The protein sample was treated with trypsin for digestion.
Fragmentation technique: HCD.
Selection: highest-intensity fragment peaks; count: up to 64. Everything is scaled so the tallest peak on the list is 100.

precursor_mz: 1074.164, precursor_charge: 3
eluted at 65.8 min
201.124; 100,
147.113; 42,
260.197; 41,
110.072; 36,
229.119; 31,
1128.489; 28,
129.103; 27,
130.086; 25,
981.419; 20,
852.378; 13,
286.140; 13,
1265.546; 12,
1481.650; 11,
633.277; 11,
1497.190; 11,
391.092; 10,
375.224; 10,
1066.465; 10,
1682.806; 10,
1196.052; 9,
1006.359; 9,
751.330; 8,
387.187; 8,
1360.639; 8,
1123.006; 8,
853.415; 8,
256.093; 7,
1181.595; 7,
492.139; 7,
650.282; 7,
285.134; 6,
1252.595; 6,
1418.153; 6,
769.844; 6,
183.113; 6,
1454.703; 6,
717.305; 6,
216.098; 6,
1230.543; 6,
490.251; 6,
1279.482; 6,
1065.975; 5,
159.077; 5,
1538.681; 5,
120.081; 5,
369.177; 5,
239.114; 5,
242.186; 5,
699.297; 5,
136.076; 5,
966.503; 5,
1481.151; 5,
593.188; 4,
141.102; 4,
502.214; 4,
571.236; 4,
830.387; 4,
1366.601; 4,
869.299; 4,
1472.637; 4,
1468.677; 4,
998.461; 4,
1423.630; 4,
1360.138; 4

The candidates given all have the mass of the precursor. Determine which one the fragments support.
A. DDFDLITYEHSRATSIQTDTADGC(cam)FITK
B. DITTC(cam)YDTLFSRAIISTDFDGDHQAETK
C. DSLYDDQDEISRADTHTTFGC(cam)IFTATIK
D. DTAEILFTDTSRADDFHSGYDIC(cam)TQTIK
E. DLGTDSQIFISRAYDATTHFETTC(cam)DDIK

E
Matched b and y ions per candidate: 1 for A, 3 for B, 3 for C, 4 for D and 27 for E.

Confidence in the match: secure
Peak identities: H immonium (110.072), F immonium (120.081), y1-H2O+ (129.103), y1-NH3+ (130.086), Y immonium (136.076), y1+ (147.113), internal GT (159.077), a2+ (201.124), internal SQ (216.098), b2+ (229.119), internal TH (239.114), y2-H2O+ (242.186), y2+ (260.197), internal HF (285.134), b3+ (286.140), b4-H2O+ (369.177), y3+ (375.224), b4+ (387.187), internal C(cam)DD (391.092), y4+ (490.251), internal TC(cam)DD (492.139), b5+ (502.214), b6-H2O+ (571.236), y10++ (633.277), y5+ (650.282), b7-H2O+ (699.297), b7+ (717.305), y6+ (751.330), y13++ (769.844), b8+ (830.387), y7+ (852.378), y8+ (981.419), y18++ (1065.975), y9+ (1128.489), y20++ (1196.052), y21++ (1252.595), y10+ (1265.546), y23++ (1360.138), y23++ 13C (1360.639), y11+ (1366.601), b25++ (1423.630), b26-NH3++ (1472.637), b26++ (1481.151), b26++ 13C (1481.650), y13+ (1538.681), b15+ (1682.806)